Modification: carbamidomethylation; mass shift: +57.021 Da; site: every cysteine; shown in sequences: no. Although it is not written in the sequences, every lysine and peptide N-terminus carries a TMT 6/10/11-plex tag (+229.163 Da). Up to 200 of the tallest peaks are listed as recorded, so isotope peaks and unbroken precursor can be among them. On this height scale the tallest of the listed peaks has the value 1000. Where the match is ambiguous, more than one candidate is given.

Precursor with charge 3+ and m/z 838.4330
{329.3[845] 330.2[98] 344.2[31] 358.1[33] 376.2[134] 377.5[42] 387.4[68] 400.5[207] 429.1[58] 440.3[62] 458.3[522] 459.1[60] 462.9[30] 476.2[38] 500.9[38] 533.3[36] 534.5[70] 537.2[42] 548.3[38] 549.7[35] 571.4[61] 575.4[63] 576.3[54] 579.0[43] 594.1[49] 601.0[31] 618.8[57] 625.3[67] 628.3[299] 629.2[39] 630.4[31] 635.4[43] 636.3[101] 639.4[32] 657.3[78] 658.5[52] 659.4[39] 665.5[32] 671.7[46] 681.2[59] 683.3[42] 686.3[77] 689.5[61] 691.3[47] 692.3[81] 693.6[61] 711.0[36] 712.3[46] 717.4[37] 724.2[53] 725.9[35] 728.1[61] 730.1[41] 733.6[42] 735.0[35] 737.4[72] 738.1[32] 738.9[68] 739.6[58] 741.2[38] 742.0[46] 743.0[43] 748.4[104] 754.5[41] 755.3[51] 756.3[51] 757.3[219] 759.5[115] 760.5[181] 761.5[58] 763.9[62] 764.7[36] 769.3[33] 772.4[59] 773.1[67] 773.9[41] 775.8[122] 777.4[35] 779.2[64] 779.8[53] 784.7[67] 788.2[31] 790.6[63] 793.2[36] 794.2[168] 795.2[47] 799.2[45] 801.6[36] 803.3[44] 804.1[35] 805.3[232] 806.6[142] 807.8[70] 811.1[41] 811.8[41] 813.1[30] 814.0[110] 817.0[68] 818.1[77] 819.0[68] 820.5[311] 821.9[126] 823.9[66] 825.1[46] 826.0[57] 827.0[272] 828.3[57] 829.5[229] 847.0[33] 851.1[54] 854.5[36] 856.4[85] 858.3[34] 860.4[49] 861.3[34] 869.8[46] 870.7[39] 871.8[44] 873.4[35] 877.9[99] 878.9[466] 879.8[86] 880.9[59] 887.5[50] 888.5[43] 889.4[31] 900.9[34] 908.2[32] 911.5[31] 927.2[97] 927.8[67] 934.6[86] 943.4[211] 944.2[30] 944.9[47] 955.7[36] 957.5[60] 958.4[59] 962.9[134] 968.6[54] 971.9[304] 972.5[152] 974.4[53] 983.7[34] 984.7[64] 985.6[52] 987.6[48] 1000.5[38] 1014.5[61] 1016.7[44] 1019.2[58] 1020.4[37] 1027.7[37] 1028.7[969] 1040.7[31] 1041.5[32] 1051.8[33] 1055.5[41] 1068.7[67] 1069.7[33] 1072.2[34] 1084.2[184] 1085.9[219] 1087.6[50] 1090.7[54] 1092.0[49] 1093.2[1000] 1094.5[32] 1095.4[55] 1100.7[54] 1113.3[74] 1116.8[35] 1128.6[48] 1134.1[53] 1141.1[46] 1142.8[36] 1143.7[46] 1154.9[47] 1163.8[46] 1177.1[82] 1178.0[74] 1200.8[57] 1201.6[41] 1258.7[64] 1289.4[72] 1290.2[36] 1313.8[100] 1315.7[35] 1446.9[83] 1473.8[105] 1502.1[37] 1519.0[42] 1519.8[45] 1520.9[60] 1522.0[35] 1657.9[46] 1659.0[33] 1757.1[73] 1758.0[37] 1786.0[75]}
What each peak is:
  458.3 y4
  571.4 y5
  628.3 y6
  757.3 y7
  856.4 y8
  400.5 b2
  1014.5 b9
  1473.8 b13
  1657.9 b15
  829.5 b15²⁺
  878.9 b16²⁺
  943.4 b17²⁺
  971.9 b18²⁺
  1028.7 b19²⁺
  820.5 b15-H2O²⁺
  934.6 b17-H2O²⁺
  329.3 y3 or b1
  794.2 y15²⁺ or b14²⁺
  1084.2 b20-H2O²⁺ or y22-H2O²⁺
  1093.2 y22²⁺ or b20²⁺
  1313.8 y12 or b12
  459.1 y4 isotope
  629.2 y6 isotope
  1659.0 b15 isotope
Match: VAPQSGTGSADLCLAVEGLEPGR
Est. probability: 0.99
Mods: only the fixed ones; Chemical formula: C103[13C]4H178N29[15N]O37S; Theoretical neutral mass: 2512.2794 Da; Cleavages seen: 8 of 22; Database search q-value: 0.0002; From protein: Uncharacterized protein (PAPYR_3268, A0ABQ8UTD4); Location: 1173-1195; Organism: Paratrimastix pyriformis; Precursor neutral mass: 2512.277 Da

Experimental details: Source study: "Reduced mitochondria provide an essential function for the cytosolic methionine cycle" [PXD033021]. The origin of the sample is Paratrimastix pyriformis. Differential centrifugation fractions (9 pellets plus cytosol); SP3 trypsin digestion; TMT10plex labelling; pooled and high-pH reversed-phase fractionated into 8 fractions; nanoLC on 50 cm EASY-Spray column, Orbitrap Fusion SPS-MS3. Proteolytic enzyme: trypsin. Instrument: Orbitrap Fusion, CID. Fragment tolerance: 0.5 m/z.